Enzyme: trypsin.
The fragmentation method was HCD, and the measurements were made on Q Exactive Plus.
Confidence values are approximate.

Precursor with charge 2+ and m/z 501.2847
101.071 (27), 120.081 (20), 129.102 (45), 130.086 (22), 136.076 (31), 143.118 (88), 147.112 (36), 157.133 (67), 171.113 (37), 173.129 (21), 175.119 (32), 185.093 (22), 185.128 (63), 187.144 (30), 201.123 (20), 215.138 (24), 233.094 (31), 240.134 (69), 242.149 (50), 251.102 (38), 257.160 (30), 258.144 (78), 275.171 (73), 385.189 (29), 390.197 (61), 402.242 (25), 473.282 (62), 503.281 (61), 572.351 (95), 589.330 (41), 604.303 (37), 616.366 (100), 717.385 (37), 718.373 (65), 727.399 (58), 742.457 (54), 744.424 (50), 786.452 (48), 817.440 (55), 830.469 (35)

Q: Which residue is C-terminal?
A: The residue is lysine (K).

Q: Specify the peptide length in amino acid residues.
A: It has 9 residues.

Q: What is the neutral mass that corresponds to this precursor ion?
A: 1000.555 Da, found by subtracting 1.00728 from the m/z and multiplying the difference by 2.

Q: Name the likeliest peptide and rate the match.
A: GSLQLLDQK
ID confidence: 99%

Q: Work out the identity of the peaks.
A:
imm(Q): 101.07
y1-H2O: 129.10
y1-NH3: 130.09
y1: 147.11
b3-H2O: 240.13
y2-H2O: 257.16
b3: 258.14
y2: 275.17
y3: 390.20
y4: 503.28
y5: 616.37
b7: 727.40
y6: 744.42

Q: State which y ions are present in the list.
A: y1, y2, y3, y4, y5 and y6.

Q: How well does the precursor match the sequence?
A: Expected m/z 501.2849; deviation -0.5 ppm.

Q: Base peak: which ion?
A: m/z: 616.366 | Ion: y5 | Description: the last 5 residues (LLDQK), charge 1+